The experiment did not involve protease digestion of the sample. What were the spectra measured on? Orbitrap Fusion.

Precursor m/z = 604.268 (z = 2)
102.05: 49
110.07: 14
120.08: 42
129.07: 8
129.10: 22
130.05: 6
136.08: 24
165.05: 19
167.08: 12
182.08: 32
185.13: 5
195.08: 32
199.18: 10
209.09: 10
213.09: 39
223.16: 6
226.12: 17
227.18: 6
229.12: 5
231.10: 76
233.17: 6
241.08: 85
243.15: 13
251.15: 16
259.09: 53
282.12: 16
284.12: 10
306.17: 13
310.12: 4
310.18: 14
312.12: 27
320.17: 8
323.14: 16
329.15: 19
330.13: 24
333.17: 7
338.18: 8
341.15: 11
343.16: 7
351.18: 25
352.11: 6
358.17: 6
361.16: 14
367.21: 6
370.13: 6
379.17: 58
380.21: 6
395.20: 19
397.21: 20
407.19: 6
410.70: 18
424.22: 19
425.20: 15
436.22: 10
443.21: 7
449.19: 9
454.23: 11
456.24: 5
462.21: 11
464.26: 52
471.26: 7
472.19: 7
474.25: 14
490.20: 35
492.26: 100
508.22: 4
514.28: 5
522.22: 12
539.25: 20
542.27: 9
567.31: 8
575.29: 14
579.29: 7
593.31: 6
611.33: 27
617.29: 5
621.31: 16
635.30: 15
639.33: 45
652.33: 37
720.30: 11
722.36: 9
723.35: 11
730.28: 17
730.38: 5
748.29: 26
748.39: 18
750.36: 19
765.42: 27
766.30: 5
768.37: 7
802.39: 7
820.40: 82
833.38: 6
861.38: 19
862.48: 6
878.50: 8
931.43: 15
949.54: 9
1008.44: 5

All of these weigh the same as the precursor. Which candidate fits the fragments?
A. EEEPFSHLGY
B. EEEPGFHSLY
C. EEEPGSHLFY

C, peptide EEEPGSHLFY. b and y ions with a match: 5 for A, 5 for B and 8 for C.

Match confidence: 0.99
Peaks accounted for: a1 = 102.05, imm H = 110.07, imm F = 120.08, imm Y = 136.08, y1 = 182.08, a2 = 231.10, b2-H2O = 241.08, b2 = 259.09, internal GSH = 282.12, internal EPG = 284.12, y2 = 329.15, internal SHL = 338.18, b3-H2O = 370.13, internal PGSH = 379.17, internal GSHL = 395.20, y7++ = 410.70, internal PGSHL = 492.26, y4 = 579.29, internal PGSHLF = 639.33, y6 = 723.35, b7-H2O = 748.29, b7 = 766.30, y7-H2O = 802.39, y7 = 820.40, b8-H2O = 861.38, y8-H2O = 931.43, b9-H2O = 1008.44
Apparently also in the isolation window: EEALILDNKY, charge 2, m/z 604.32; its peaks: y2 = 310.18, b3 = 330.13, y3 = 424.22, b4 = 443.21, y4 = 539.25, y5 = 652.33, y6 = 765.42, y7 = 878.50, y8 = 949.54